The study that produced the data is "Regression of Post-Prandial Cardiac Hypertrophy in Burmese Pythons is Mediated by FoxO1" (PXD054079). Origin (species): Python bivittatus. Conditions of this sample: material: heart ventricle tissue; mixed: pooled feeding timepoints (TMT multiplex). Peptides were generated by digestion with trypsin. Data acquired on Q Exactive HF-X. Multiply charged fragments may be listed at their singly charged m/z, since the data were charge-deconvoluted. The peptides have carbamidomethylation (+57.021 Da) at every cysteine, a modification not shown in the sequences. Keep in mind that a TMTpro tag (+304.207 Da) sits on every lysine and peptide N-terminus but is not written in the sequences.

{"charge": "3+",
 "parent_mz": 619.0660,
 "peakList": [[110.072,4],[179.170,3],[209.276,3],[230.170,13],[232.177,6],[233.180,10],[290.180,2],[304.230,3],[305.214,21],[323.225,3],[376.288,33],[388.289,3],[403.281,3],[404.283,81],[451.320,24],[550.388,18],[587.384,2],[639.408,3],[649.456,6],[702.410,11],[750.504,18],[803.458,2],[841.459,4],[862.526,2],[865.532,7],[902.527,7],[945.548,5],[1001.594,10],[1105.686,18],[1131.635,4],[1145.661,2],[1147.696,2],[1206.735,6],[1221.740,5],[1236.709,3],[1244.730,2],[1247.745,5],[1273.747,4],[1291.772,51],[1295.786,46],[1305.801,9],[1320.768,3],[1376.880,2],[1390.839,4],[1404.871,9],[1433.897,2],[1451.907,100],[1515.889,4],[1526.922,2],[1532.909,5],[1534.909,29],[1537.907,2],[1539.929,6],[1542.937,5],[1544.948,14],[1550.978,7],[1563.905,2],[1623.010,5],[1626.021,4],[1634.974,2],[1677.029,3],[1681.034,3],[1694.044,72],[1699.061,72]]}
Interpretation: VPGKDTVVK (secure, 99%)
Calculated mass: 1854.1760 Da; Error: +0.1 ppm; Matched intensity: 46%; Backbone bonds with an ion: 6 of 8; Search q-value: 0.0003; Organism: Python bivittatus
Interpreted peaks:
y8: 1451.907
b1: 404.283
a1: 376.288
y1: 451.320
intact tag: 305.214
y4: 750.504
b5: 1105.686
y2: 550.388
internal PGKD: 702.410
b8: 1404.871
b7: 1305.801
y5: 865.532
internal PGKDTV: 902.527
b6: 1206.735
y3: 649.456
internal PGK: 587.384
y8-H2O: 1433.897
internal PGKDT: 803.458
a8: 1376.880